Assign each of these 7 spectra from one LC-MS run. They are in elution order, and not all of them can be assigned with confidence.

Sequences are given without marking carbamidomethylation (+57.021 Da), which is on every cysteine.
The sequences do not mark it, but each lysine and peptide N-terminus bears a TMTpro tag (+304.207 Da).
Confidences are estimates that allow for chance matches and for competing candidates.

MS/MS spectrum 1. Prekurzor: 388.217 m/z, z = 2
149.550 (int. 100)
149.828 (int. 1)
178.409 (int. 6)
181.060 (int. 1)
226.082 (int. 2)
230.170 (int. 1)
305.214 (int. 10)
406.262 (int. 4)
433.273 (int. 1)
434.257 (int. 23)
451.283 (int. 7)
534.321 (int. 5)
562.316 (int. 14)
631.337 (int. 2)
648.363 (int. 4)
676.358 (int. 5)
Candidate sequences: not identified
Measured neutral mass: 774.419 Da

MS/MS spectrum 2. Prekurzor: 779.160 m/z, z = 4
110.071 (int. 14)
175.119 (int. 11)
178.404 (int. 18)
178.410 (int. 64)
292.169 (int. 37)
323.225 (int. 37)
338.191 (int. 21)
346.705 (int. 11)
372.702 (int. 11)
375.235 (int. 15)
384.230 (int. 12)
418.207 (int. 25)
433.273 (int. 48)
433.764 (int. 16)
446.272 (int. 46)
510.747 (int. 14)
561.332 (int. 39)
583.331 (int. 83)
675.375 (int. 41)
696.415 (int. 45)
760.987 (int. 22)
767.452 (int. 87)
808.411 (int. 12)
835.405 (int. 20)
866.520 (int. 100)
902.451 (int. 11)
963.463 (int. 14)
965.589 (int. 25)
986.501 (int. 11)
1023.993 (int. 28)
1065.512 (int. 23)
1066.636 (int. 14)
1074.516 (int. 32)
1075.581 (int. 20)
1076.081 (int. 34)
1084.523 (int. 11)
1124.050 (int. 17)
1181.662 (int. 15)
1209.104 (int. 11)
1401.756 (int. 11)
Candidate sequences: no confident match
Measured neutral mass: 3112.611 Da

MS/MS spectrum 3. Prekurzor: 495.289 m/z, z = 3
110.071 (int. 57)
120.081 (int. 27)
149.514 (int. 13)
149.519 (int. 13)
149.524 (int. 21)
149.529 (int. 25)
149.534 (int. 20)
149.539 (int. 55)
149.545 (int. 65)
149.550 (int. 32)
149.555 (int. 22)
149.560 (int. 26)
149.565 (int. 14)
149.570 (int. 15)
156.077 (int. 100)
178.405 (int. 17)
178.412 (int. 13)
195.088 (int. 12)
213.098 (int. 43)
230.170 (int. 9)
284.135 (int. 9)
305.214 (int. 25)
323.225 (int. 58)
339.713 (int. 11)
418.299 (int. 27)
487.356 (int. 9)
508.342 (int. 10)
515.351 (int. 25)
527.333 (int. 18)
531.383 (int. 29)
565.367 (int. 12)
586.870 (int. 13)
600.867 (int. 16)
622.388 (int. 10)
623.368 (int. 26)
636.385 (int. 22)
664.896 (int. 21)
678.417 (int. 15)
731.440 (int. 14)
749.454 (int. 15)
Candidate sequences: no reliable match
Measured neutral mass: 1482.845 Da

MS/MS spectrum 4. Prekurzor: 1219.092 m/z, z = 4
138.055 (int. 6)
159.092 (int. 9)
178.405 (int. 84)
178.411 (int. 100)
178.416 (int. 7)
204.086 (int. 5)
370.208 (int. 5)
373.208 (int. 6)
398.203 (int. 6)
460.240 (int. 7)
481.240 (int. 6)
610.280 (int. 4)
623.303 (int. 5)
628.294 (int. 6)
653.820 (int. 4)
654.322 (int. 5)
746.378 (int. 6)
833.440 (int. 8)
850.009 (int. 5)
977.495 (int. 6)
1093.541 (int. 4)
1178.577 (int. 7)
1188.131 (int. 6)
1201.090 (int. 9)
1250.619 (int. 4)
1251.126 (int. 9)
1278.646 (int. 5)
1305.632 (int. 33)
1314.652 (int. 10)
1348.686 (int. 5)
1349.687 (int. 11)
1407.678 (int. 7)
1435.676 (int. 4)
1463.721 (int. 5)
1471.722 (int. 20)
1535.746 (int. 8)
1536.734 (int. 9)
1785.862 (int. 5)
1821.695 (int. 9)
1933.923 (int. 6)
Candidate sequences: unassigned
Measured neutral mass: 4872.339 Da

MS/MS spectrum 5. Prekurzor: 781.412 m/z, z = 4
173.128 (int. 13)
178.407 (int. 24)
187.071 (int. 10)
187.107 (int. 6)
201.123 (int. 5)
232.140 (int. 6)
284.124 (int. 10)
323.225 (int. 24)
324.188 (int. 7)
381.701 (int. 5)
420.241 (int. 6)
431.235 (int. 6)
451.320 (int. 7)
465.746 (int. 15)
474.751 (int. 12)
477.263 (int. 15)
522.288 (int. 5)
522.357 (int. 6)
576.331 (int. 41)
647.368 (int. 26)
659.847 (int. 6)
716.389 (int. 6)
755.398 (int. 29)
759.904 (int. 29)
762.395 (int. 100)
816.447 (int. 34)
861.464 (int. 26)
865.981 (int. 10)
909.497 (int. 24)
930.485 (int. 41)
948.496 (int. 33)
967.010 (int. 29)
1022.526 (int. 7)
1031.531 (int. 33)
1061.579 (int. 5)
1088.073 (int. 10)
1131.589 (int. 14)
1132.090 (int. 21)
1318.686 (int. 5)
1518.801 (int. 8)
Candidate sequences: not identified
Measured neutral mass: 3121.619 Da

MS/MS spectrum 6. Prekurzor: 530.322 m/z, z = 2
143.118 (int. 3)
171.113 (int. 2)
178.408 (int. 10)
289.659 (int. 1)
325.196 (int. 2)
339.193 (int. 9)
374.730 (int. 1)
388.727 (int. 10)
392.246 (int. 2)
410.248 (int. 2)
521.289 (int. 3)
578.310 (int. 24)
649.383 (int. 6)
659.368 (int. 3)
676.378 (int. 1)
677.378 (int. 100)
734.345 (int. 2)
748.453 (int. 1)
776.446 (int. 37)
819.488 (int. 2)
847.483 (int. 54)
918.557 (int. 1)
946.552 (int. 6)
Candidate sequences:
* ADAPVALV | tentative, 50%
* anything else | tentative, 50%
Measured neutral mass: 1058.629 Da
What each peak is: 659.368 = b4

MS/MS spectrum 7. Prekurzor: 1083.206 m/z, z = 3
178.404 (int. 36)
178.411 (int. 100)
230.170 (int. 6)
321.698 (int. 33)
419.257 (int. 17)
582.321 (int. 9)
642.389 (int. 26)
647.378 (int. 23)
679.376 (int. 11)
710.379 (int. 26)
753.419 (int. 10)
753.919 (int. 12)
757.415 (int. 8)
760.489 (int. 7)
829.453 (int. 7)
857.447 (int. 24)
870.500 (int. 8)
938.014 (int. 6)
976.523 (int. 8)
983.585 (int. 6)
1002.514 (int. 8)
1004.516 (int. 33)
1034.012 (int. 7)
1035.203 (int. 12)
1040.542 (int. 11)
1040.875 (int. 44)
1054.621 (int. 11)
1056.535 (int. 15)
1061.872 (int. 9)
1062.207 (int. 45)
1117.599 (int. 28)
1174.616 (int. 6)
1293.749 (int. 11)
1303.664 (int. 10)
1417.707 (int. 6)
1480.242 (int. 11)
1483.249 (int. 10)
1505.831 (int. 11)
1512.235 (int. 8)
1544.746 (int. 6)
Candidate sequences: unassigned
Measured neutral mass: 3246.596 Da

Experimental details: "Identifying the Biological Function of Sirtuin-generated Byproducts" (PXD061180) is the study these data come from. Material from Homo sapiens was analysed. Conditions of this sample: strain: HCT116; material: cell lysate; extract: soluble fraction after 48-58 °C heat gradient; multiplexed treatments: water control, O-acetyl-ADP-ribose, ADP-ribose, nicotinamide, NAD, AMP (1 mM each). Enzyme used for proteolysis: trypsin. Instrument: Orbitrap Fusion Lumos; fragmentation: HCD.